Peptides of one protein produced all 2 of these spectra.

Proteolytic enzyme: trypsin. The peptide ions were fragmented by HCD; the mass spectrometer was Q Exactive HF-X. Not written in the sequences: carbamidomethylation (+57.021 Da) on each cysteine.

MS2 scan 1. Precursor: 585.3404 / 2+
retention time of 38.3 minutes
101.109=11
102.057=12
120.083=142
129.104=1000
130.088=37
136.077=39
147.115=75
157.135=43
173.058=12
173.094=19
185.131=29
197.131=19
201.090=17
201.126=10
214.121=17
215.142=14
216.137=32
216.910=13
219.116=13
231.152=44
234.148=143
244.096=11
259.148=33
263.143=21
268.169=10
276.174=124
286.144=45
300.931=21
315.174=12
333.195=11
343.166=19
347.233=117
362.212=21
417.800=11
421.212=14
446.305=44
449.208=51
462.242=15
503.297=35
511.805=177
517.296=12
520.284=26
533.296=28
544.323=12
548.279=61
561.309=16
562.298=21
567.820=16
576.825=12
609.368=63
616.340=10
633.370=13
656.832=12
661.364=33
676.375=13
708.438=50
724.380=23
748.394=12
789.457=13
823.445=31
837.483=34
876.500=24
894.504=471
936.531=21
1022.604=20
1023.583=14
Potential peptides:
* FKGEVYVLSK (0.99)
Peaks accounted for:
101.109: Imm-K
102.057: Imm-E
120.083: Imm-F
129.104: y1-H2O
130.088: y1-NH3
136.077: Imm-Y
147.115: y1
201.126: int(LS)
216.137: y2-H2O
234.148: y2
259.148: b2-NH3
263.143: int(VY)
276.174: b2
286.144: int(GEV)
333.195: b3
347.233: y3
362.212: int(VYV)
446.305: y4
449.208: int(GEVY)
462.242: b4
511.805: y9++
561.309: b5
576.825: p-NH3++
609.368: y5
708.438: y6
724.380: b6
823.445: b7
837.483: y7
876.500: y8-H2O
894.504: y8
936.531: b8
1022.604: y9

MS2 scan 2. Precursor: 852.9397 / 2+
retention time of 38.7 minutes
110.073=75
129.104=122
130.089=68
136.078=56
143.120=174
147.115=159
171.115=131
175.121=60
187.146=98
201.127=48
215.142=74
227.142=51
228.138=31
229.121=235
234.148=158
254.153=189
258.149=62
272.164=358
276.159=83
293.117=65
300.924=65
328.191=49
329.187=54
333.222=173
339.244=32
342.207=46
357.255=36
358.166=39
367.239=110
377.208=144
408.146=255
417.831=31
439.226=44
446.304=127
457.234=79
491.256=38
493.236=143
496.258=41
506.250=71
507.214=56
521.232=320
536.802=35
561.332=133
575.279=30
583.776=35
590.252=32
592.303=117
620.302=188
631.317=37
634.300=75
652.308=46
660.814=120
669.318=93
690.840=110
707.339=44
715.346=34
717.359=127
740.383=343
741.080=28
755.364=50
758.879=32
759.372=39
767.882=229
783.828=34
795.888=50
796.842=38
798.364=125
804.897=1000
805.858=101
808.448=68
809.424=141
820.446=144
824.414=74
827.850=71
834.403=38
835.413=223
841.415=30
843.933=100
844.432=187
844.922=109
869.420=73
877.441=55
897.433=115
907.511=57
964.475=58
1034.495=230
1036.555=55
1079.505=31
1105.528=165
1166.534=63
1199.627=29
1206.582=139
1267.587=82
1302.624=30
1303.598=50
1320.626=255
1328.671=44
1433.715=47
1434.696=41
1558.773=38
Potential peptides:
* GITINTAHVEYETEK (0.99)
Peaks accounted for:
110.073: Imm-H
129.104: y1-H2O
130.089: y1-NH3
136.078: Imm-Y
143.120: a2
147.115: y1
171.115: b2
254.153: b3-H2O
258.149: y2-H2O
272.164: b3
276.159: y2
329.187: int(TIN)
367.239: b4-H2O
377.208: y3
506.250: y4
521.232: int(VEYE)
652.308: y11-NH3++
660.814: y11++
669.318: y5
717.359: y12++
758.879: y13-H2O++
759.372: y13-NH3++
767.882: y13++
798.364: y6
808.448: b8
843.933: p-H2O++
844.432: p-NH3++
897.433: y7
907.511: b9
1034.495: y8
1036.555: b10
1105.528: y9
1199.627: b11
1206.582: y10
1302.624: y11-H2O
1303.598: y11-NH3
1320.626: y11
1328.671: b12
1433.715: y12
1558.773: b14

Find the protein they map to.
Elongation factor Tu (tuf, A0AAW8R7R3, Carnobacterium divergens).

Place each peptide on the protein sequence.
GITINTAHVEYETEK (60-74), FKGEVYVLSK (306-315).

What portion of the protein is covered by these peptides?
25 out of 395 residues (6%).